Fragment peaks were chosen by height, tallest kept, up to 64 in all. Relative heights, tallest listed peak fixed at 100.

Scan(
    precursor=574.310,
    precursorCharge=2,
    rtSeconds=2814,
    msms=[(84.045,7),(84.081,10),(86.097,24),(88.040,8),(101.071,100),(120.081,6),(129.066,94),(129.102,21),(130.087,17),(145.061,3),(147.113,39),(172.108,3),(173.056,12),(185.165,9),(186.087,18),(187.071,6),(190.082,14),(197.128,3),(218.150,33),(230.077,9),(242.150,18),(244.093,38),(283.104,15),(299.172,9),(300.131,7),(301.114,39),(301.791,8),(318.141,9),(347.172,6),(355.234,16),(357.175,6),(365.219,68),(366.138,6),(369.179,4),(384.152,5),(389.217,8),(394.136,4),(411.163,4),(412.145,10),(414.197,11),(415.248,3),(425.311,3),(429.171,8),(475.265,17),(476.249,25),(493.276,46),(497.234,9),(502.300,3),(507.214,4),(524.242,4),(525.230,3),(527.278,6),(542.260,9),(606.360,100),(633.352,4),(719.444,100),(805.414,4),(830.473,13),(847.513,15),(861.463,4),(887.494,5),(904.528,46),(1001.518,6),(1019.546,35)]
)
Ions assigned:
147.113 → y_1 +K
218.150 → y_2 +A
365.219 → y_3 +F
493.276 → y_4 +Q
606.360 → y_5 +L
719.444 → y_6 +L
847.513 → y_7 +Q
904.528 → y_8 +G
1019.546 → y_9 +D
129.066 → b_2 +GA
244.093 → b_3 +D
301.114 → b_4 +G
429.171 → b_5 +Q
542.260 → b_6 +L
1001.518 → b_10
129.102 → y_1-H2O
130.087 → y_1-NH3
475.265 → y_4-H2O
476.249 → y_4-NH3
830.473 → y_7-NH3
887.494 → y_8-NH3
283.104 → b_4-H2O
411.163 → b_5-H2O
412.145 → b_5-NH3
524.242 → b_6-H2O
525.230 → b_6-NH3
101.071 → a_2
145.061 → internal-DG-CO
173.056 → internal-DG
186.087 → internal-GQ
187.071 → internal-AD
242.150 → internal-QL
299.172 → internal-GQL
347.172 → internal-QFA
355.234 → internal-QLL
389.217 → internal-LQF
414.197 → internal-DGQL
502.300 → internal-LLQF
84.045 → Q-NH3 immonium
84.081 → K-NH3 immonium
86.097 → L/I immonium
88.040 → D immonium
120.081 → F immonium
Best hit: GADGQLLQFAK
Probability correct: 99%
Could also be: none found
Modified residues: none
Backbone bonds with an ion: 9 of 10
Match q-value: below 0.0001
From protein: Importin N-terminal domain-containing protein (SMACR_05388, A0A8S8ZIZ8)
Position in protein: 285-295
Measured neutral mass: 1146.605 Da
Order taken from the database: G1-A2

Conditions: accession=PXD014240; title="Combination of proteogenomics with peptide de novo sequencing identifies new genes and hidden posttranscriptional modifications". Sample from Sordaria macrospora. Recorded for this sample: strain: R19027 (wild type); genotype: wild type; genome: PRJNA391581; material: mycelium; time: 7 days; medium: BMM liquid medium; method: trypsin digestion, pH 8. Enzyme: trypsin.